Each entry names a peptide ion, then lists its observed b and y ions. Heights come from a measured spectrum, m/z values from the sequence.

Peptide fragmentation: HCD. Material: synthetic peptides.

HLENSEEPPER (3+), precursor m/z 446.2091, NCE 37
* pic 839.353 intensité 2.0 b7
* pic 756.352 intensité 2.0 y6
* pic 710.310 intensité 7.0 b6
* pic 627.310 intensité 9.0 y5
* pic 581.268 intensité 16.0 b5
* pic 498.267 intensité 100.0 y4
* pic 494.236 intensité 16.0 b4
* pic 401.214 intensité 55.0 y3
* pic 380.193 intensité 11.0 b3
* pic 304.162 intensité 5.0 y2
* pic 251.150 intensité 50.0 b2
* pic 249.637 intensité 21.0 y4^2
* pic 201.111 intensité 3.0 y3^2
* pic 175.119 intensité 29.0 y1

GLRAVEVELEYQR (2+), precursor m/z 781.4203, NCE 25
* pic 1387.722 intensité 31.0 b12
* pic 1259.663 intensité 9.0 b11
* pic 1235.627 intensité 53.0 y10
* pic 1164.589 intensité 22.0 y9
* pic 1096.600 intensité 100.0 b10
* pic 1065.521 intensité 40.0 y8
* pic 967.557 intensité 10.0 b9
* pic 936.479 intensité 69.0 y7
* pic 854.473 intensité 74.0 b8
* pic 837.410 intensité 32.0 y6
* pic 725.430 intensité 6.0 b7
* pic 708.367 intensité 94.0 y5
* pic 696.367 intensité 7.0 y11^2
* pic 626.362 intensité 63.0 b6
* pic 497.319 intensité 8.0 b5
* pic 466.241 intensité 93.0 y3
* pic 327.214 intensité 40.0 b3
* pic 303.178 intensité 7.0 y2
* pic 175.119 intensité 72.0 y1

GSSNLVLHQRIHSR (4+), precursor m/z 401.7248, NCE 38
* pic 796.454 intensité 1.0 y6
* pic 686.900 intensité 3.0 y11^2
* pic 629.878 intensité 23.0 y10^2
* pic 573.336 intensité 59.0 y9^2
* pic 523.802 intensité 100.0 y8^2
* pic 516.290 intensité 3.0 y13^3
* pic 512.294 intensité 12.0 y4
* pic 477.260 intensité 2.0 b13^3
* pic 467.260 intensité 63.0 y7^2
* pic 398.730 intensité 32.0 y6^2
* pic 382.560 intensité 2.0 y9^3
* pic 349.537 intensité 8.0 y8^3
* pic 334.701 intensité 3.0 y5^2
* pic 311.842 intensité 16.0 y7^3
* pic 262.151 intensité 9.0 y2
* pic 175.119 intensité 33.0 y1
* pic 145.061 intensité 17.0 b2

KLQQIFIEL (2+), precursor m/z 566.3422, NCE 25
* pic 1000.583 intensité 59.0 b8
* pic 871.540 intensité 100.0 b7
* pic 762.440 intensité 2.0 y6
* pic 758.456 intensité 67.0 b6
* pic 634.381 intensité 1.0 y5
* pic 611.388 intensité 34.0 b5
* pic 521.297 intensité 9.0 y4
* pic 500.795 intensité 14.0 b8^2
* pic 498.303 intensité 4.0 b4
* pic 436.274 intensité 12.0 b7^2
* pic 379.732 intensité 21.0 b6^2
* pic 374.229 intensité 9.0 y3
* pic 370.245 intensité 5.0 b3
* pic 306.197 intensité 3.0 b5^2
* pic 261.145 intensité 24.0 y2
* pic 132.102 intensité 30.0 y1

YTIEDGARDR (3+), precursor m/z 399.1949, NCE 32
* pic 818.375 intensité 2.0 y7
* pic 689.333 intensité 2.0 y6
* pic 574.306 intensité 3.0 y5
* pic 516.757 intensité 57.0 y9^2
* pic 466.233 intensité 68.0 y8^2
* pic 409.691 intensité 32.0 y7^2
* pic 345.170 intensité 21.0 y6^2
* pic 290.146 intensité 5.0 y2
* pic 287.656 intensité 100.0 y5^2
* pic 265.118 intensité 7.0 b2
* pic 175.119 intensité 32.0 y1

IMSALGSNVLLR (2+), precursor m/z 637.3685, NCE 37
* pic 1160.646 intensité 15.0 y11
* pic 1029.605 intensité 99.0 y10
* pic 942.573 intensité 20.0 y9
* pic 871.536 intensité 46.0 y8
* pic 758.452 intensité 100.0 y7
* pic 701.430 intensité 17.0 y6
* pic 614.398 intensité 6.0 y5
* pic 500.355 intensité 2.0 y4
* pic 403.201 intensité 3.0 b4
* pic 401.287 intensité 8.0 y3
* pic 332.164 intensité 10.0 b3
* pic 288.203 intensité 10.0 y2
* pic 245.132 intensité 27.0 b2
* pic 175.119 intensité 29.0 y1

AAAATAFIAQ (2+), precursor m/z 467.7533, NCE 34
* pic 721.388 intensité 2.0 y7
* pic 604.309 intensité 6.0 b7
* pic 478.266 intensité 2.0 y4
* pic 457.241 intensité 11.0 b6
* pic 386.203 intensité 9.0 b5
* pic 331.198 intensité 3.0 y3
* pic 285.156 intensité 9.0 b4
* pic 218.114 intensité 48.0 y2
* pic 214.119 intensité 24.0 b3
* pic 147.076 intensité 100.0 y1
* pic 143.081 intensité 32.0 b2

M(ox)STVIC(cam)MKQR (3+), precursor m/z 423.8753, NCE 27
* pic 934.496 intensité 3.0 y7
* pic 835.428 intensité 25.0 y6
* pic 722.344 intensité 51.0 y5
* pic 562.313 intensité 29.0 y4
* pic 561.792 intensité 30.0 y9^2
* pic 518.276 intensité 42.0 y8^2
* pic 467.752 intensité 64.0 y7^2
* pic 431.272 intensité 14.0 y3
* pic 418.217 intensité 100.0 y6^2
* pic 361.675 intensité 33.0 y5^2
* pic 303.178 intensité 11.0 y2
* pic 281.660 intensité 2.0 y4^2
* pic 235.075 intensité 10.0 b2
* pic 216.140 intensité 1.0 y3^2
* pic 175.119 intensité 16.0 y1